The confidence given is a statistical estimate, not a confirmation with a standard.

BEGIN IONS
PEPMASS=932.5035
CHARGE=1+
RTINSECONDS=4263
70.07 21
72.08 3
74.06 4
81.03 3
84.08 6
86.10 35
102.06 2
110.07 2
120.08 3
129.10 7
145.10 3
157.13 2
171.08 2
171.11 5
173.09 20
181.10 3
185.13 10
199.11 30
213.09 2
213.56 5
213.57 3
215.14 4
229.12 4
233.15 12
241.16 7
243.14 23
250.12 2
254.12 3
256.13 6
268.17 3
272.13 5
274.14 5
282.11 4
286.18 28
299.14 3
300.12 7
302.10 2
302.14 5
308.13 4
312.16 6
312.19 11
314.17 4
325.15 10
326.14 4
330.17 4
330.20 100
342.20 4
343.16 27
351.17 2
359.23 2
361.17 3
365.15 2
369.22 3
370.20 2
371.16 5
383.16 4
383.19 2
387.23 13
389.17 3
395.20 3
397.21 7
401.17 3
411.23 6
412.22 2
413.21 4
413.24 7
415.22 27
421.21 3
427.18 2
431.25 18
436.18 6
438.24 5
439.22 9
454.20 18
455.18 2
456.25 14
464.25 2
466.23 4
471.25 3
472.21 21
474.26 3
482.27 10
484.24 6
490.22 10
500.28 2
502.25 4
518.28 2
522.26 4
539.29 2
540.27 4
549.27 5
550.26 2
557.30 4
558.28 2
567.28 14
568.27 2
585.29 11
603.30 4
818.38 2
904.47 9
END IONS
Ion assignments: y3 at 330.20, Imm-L/I at 86.10, TP internal at 199.11, b3 at 286.18, b4 at 415.22, IE internal at 243.14, Imm-P at 70.07, b2 at 173.09, y4 at 431.25, a4 at 387.23, y2 at 233.15, b6-H2O at 585.29, y3-H2O at 312.19, AI internal at 185.13, b4-H2O at 397.21, y4-H2O at 413.24, b5-H2O at 484.24, IES-H2O internal at 312.16, TP-CO internal at 171.11, AIE internal at 314.17, b5 at 502.25, a1 at 74.06, y2-H2O at 215.14, b6 at 603.30, IES internal at 330.17, a5 at 474.26, a2 at 145.10, TP-H2O internal at 181.10, AI-CO internal at 157.13, Imm-E at 102.06, y5-H2O at 500.28, y5 at 518.28
Candidate peptides:
#1 TAIESTPTL, very strong
Mods: none
Formula: C40H69N9O16
Monoisotopic mass: 931.4862 Da
Error: +10.7 ppm
Matched intensity: 56%
Bonds covered: 6 of 8
Protein: N-alpha-acetyltransferase 15, NatA auxiliary subunit (NAA15, Q9BXJ9)
Residues: 399-407
Organism: Homo sapiens
Measured neutral mass: 931.496 Da
Order not shown by the fragments: T1-A2, T8-L9

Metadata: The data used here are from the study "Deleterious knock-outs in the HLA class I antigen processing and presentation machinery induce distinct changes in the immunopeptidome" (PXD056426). Sample organism: Homo sapiens. Recorded for this sample: strain: HAP1; material: cultured cells; extract: HLA class I immunopeptides (W6/32 immunoprecipitation). The peptides were measured without protease digestion. MS/MS on Q Exactive HF, fragmentation by HCD.